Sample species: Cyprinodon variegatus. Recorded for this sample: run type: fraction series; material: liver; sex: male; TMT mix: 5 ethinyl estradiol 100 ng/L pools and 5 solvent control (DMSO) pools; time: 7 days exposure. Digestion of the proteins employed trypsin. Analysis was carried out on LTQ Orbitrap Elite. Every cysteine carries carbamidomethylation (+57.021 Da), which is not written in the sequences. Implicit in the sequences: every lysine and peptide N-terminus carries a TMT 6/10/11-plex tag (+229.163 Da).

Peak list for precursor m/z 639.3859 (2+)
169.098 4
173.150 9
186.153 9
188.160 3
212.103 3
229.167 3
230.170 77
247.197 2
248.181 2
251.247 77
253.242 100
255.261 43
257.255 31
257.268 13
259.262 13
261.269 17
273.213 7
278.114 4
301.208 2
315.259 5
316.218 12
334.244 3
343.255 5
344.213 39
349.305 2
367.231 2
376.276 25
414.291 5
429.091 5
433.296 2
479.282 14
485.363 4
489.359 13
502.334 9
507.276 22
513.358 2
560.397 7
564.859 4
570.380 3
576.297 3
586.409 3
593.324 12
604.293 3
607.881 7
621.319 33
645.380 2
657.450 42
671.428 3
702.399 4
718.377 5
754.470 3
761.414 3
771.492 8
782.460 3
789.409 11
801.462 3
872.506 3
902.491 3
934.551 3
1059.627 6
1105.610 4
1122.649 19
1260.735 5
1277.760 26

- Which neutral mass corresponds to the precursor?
  First m/z − 1.00728, then × 2: 1276.757 Da.

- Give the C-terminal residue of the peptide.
  Lysine [K].

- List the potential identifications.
  NYNPALK
Assignment confidence: 99%

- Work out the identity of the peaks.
  376.28 -> y1 | 489.36 -> y2 | 560.40 -> y3 | 657.45 -> y4 | 771.49 -> y5 | 934.55 -> y6 | 344.21 -> b1 | 507.28 -> b2 | 621.32 -> b3 | 718.38 -> b4 | 789.41 -> b5 | 902.49 -> b6 | 754.47 -> y5-NH3 | 604.29 -> b3-NH3 | 316.22 -> a1 | 479.28 -> a2 | 593.32 -> a3 | 761.41 -> a5 | 1277.76 -> p | 230.17 -> cleaved tag

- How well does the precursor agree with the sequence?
  The computed m/z is 639.3845; the error is therefore +2.1 ppm.

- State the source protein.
  GH18 domain-containing protein (A0A3Q2DR11), residues 71 to 77; the same sequence is also encoded elsewhere (other genes: 1).

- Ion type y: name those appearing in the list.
  y1, y2, y3, y4, y5 and y6.